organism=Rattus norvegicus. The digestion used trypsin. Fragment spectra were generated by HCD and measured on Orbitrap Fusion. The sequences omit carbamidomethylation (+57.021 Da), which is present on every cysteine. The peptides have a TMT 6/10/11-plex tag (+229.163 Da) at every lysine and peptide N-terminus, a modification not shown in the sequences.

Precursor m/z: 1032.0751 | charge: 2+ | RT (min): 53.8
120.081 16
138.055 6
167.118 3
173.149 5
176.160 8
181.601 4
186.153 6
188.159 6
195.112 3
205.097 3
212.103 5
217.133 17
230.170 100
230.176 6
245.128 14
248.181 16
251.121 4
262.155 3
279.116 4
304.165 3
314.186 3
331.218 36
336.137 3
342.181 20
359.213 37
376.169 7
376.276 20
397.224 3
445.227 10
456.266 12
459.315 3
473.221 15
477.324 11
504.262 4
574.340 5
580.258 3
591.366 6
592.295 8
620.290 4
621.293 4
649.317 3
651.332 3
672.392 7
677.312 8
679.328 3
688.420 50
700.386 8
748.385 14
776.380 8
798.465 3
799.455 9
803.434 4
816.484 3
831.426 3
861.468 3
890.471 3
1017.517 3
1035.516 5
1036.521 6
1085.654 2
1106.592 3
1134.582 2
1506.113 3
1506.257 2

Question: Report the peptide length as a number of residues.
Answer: Peptide length = 14 residues.

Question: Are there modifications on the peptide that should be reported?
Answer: No, nothing to report.

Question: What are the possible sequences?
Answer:
  EPPFMFGVLQPNTK 99%

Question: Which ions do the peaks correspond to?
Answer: 120.081 imm. F; 230.170 intact tag; 304.165 int. FGV; 331.218 a1; 336.137 int. MFG; 342.181 int. PPF; 359.213 b1; 376.169 int. PFM; 376.276 y1; 456.266 b2; 459.315 y2-H2O; 473.221 int. PPFM; 477.324 y2; 574.340 y3-NH3; 580.258 int. PFMFG; 591.366 y3; 620.290 int. PPFMF; 672.392 a4; 677.312 int. PPFMFG; 679.328 int. PFMFGV; 688.420 y4; 700.386 b4; 798.465 y5-H2O; 799.455 y5-NH3; 803.434 a5; 816.484 y5; 831.426 b5; 1035.516 b7; 1036.521 b7 iso1; 1085.654 y8; 1106.592 a8; 1134.582 b8

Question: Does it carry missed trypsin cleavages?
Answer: Zero missed sites.